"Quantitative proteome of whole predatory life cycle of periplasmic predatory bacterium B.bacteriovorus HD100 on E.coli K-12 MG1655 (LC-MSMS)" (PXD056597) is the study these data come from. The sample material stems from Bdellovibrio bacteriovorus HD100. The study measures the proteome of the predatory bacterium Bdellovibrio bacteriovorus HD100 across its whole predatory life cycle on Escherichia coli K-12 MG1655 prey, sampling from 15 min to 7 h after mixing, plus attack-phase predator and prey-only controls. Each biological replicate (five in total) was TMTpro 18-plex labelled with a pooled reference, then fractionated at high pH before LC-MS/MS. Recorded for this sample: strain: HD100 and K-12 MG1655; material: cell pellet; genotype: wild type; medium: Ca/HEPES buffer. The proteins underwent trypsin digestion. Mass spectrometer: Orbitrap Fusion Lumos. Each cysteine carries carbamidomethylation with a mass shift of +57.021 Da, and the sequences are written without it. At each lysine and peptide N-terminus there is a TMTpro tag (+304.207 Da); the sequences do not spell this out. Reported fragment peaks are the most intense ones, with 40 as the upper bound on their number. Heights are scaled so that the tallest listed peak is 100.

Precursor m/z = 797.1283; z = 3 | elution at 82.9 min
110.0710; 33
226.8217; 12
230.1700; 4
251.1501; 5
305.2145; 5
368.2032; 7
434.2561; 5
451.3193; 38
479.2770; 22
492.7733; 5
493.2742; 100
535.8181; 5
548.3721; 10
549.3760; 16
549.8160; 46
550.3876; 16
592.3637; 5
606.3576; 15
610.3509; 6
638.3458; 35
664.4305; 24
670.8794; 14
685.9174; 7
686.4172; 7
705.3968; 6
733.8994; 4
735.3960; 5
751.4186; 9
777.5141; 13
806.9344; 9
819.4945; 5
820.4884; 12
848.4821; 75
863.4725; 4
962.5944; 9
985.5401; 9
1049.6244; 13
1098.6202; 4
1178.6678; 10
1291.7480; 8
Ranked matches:
  EGFPLHLIESGQLNVK (99%)
Chemical formula: C97[13C]14H179N23[15N]4O30; Monoisotopic mass: 2388.3662 Da; Bond coverage: 13 of 15; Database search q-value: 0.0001; Organism: Bdellovibrio bacteriovorus; Observed mass: 2388.363 Da; Order taken from the database: G2-F3, G11-Q12
Labelled peaks:
110.0710; 33 [imm. H]
226.8217; 12 [n/a]
230.1700; 4 [n/a]
251.1501; 5 [internal LH]
305.2145; 5 [whole tag]
368.2032; 7 [n/a]
434.2561; 5 [b1]
451.3193; 38 [y1]
479.2770; 22 [n/a]
492.7733; 5 [n/a]
493.2742; 100 [b6++]
535.8181; 5 [n/a]
548.3721; 10 [n/a]
549.3760; 16 [n/a]
549.8160; 46 [b7++]
550.3876; 16 [y2]
592.3637; 5 [n/a]
606.3576; 15 [b8++]
610.3509; 6 [a3]
638.3458; 35 [b3]
664.4305; 24 [y3]
670.8794; 14 [b9++]
685.9174; 7 [n/a]
686.4172; 7 [n/a]
705.3968; 6 [b10-H2O++]
733.8994; 4 [b11-H2O++]
735.3960; 5 [b4]
751.4186; 9 [n/a]
777.5141; 13 [y4]
806.9344; 9 [b12++]
819.4945; 5 [n/a]
820.4884; 12 [a5]
848.4821; 75 [b5]
863.4725; 4 [b13++]
962.5944; 9 [y6]
985.5401; 9 [b6]
1049.6244; 13 [y7]
1098.6202; 4 [b7]
1178.6678; 10 [y8]
1291.7480; 8 [y9]